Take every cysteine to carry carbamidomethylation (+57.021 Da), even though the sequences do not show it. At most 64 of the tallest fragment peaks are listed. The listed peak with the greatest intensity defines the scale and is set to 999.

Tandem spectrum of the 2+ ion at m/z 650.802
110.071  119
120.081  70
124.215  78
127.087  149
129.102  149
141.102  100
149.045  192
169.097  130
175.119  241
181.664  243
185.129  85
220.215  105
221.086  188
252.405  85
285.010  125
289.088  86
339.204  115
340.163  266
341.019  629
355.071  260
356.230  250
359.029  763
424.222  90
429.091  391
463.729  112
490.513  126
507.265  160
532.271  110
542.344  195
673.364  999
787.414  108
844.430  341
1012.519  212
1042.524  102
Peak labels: y1+ = 175.12, y7+ = 673.36, y8+ = 787.41, y9+ = 844.43, y11+ = 1012.52, b2+ = 289.09, PAGN internal = 340.16
Proposed peptide: [Acetyl]-MDPAGNPATGTAR
Confidence: 90%
Other candidates: none
Modified residues: acetylation on the N-terminus
Chemical formula: C52H85N17O20S
Theoretical neutral mass: 1299.5877 Da
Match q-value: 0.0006
Protein: Pyridoxal 5'-phosphate synthase subunit PdxS (pdxS, P9WII9)
Organism: Mycobacterium tuberculosis
Precursor neutral mass: 1299.589 Da

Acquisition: Material from Mycobacterium tuberculosis H37Rv was analysed. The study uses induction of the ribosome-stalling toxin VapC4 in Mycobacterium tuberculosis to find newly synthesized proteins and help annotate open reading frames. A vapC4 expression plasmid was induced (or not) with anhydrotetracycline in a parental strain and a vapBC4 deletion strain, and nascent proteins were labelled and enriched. Proteolytic enzyme: trypsin. Spectra were acquired on Orbitrap Eclipse.